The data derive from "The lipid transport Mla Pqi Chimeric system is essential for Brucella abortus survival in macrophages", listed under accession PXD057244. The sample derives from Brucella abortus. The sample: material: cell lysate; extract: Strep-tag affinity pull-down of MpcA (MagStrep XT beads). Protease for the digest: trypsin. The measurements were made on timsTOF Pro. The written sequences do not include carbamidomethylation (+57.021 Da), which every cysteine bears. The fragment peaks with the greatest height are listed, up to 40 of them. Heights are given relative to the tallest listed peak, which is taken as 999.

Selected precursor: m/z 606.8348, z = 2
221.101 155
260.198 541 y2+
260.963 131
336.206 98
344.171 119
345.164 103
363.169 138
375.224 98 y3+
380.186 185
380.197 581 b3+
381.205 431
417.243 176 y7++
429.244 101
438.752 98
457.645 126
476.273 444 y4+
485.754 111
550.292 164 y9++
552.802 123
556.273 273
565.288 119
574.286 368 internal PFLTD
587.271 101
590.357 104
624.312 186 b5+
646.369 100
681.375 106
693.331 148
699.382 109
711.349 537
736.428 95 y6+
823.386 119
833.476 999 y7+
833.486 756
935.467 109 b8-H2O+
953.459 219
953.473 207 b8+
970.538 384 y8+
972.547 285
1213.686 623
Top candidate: IEHPFLTDIK
How sure: secure, 99%
Elemental formula: C57H89N13O16 | Monoisotopic mass: 1211.6550 Da | Precursor mass error: +0.0 ppm | Matched intensity: 44% | Backbone bonds with an ion: 8 of 9 | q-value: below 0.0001 | Source protein: AMP nucleosidase (amn, Q2YMW4) | Residues: 5-14 | Species: Brucella abortus | Residues the ladder does not order: I9-K10